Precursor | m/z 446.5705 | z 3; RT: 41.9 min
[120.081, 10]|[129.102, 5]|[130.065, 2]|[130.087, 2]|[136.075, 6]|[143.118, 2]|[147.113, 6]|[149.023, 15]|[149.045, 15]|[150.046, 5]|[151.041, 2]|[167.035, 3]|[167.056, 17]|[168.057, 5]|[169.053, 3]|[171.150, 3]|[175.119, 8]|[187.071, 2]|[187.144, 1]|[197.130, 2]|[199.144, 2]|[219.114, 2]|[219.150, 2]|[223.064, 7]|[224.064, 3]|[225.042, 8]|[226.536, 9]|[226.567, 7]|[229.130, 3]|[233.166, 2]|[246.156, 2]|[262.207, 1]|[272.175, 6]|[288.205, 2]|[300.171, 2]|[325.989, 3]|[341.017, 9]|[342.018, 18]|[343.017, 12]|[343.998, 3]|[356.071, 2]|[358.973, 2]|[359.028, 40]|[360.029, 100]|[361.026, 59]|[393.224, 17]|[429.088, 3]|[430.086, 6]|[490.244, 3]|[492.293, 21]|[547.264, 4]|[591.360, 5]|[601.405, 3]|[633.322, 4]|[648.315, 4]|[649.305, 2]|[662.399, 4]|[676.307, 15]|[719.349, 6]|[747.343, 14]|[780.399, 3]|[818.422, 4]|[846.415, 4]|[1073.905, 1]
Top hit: RFGEGEAVVFAR, probability 99%
Modified residues: none
Molecular formula: C60H92N18O17
Mass error: +0.7 ppm
Share of listed intensity explained: 23%
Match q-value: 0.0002
Stretches of unproven order: R1-E4
Peak identities:
m/z 175.119: y(1) +R
m/z 246.156: y(2) +A
m/z 393.224: y(3) +F
m/z 492.293: y(4) +V
m/z 591.360: y(5) +V
m/z 662.399: y(6) +A
m/z 490.244: b(4)
m/z 547.264: b(5) +G
m/z 676.307: b(6) +E
m/z 747.343: b(7) +A
m/z 846.415: b(8) +V
m/z 229.130: y(2)-NH3
m/z 648.315: a(6)
m/z 719.349: a(7)
m/z 818.422: a(8)
m/z 120.081: Imm-F

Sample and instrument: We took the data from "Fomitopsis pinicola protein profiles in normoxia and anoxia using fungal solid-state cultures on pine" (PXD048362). The biological source of the sample is Fomitopsis pinicola. The digestion used trypsin. The instrument in this experiment was Orbitrap Exploris 480.